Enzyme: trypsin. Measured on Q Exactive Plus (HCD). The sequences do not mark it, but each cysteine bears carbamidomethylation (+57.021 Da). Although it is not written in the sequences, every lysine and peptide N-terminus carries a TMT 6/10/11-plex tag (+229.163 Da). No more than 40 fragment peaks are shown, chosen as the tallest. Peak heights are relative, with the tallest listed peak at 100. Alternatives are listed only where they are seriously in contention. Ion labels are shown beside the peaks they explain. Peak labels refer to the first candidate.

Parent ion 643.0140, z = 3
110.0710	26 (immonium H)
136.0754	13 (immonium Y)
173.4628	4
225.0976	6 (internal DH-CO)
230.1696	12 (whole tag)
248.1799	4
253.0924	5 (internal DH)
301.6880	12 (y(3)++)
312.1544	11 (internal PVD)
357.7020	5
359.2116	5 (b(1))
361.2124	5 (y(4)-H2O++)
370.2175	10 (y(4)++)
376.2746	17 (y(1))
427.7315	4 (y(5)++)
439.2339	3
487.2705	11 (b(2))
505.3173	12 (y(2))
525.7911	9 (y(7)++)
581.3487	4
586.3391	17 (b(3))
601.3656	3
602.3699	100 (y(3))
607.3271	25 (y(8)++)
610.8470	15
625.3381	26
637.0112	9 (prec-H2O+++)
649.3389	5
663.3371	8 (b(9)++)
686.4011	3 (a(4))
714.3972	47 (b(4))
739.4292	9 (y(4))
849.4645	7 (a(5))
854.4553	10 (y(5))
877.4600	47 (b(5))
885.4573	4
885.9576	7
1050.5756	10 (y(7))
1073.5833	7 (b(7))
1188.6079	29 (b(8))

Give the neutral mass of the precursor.
A neutral mass of 1926.020 Da follows from (m/z − 1.00728) × 3.

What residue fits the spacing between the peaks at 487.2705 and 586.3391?
The match is valine (V): gap 99.0686, residue mass 99.0684.

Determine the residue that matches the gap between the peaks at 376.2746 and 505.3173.
The interval measures 129.0427 and matches glutamate (E), residue mass 129.0426.

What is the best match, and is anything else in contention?
EQVQYPVDHPEK (0.99)

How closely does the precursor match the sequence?
Error -2.6 ppm vs. calculated m/z 643.0157.

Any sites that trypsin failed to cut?
None present.

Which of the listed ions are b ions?
b1, b2, b3, b4, b5, b7, b8 and b9.